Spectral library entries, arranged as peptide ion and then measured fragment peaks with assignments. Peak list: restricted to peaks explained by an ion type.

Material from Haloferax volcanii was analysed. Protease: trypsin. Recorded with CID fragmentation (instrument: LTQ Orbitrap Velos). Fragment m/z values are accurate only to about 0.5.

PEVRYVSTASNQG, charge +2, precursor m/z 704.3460
502.41;21 (b9(2+))
664.37;32 (y7)
665.48;13 (y7 iso1)
667.10;72 (b12(2+))
744.54;100 (b6)
745.62;24 (b6 iso1)
763.45;15 (y8)
831.51;26 (b7)
932.53;27 (b8)
1003.64;62 (b9)
1004.71;17 (b9 iso1)
1090.80;30 (b10)
1091.75;13 (b10 iso1)
1204.77;30 (b11)
1205.57;9 (b11 iso1)
Reliability: almost certain